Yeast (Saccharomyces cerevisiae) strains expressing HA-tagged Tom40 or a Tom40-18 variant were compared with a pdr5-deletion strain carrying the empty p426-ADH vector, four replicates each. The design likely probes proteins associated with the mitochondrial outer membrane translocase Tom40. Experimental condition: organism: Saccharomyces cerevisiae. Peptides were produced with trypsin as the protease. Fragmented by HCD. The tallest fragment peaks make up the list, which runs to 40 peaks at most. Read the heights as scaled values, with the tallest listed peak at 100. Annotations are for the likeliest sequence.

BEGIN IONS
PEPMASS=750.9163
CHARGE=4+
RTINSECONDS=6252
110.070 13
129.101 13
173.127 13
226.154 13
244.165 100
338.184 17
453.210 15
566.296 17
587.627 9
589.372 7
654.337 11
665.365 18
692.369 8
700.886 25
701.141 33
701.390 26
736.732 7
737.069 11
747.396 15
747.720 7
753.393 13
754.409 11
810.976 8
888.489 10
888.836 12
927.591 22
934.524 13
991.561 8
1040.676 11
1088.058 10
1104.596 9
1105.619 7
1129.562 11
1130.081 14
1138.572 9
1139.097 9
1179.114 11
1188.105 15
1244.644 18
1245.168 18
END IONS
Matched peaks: 110.070 is immonium H | 129.101 is y1-H2O | 173.127 is a2 | 226.154 is y2-H2O | 244.165 is y2 | 338.184 is b3 | 453.210 is b4 | 566.296 is b5 | 589.372 is y11²⁺ | 654.337 is b17³⁺ | 665.365 is b6 | 700.886 is y25⁴⁺ | 701.141 is y25⁴⁺ isotope | 701.390 is y25⁴⁺ 2nd isotope | 736.732 is y20³⁺ | 737.069 is y20³⁺ isotope | 747.396 is b13²⁺ | 810.976 is y15²⁺ | 888.489 is y24³⁺ | 927.591 is y9 | 991.561 is y18²⁺ | 1040.676 is y10 | 1088.058 is b19²⁺ | 1104.596 is y20²⁺ | 1129.562 is b20-H2O²⁺ | 1130.081 is b20-NH3²⁺ | 1138.572 is b20²⁺ | 1179.114 is b21-H2O²⁺ | 1188.105 is b21²⁺ | 1244.644 is b22²⁺
Likeliest peptide: SLHDIVKPEDFVLNSEHLTTVLVAVPK, 99%
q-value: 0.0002
Residues the ladder does not order: S1-L2, P8-E9, D10-V12, N14-E16, V23-V25, P26-K27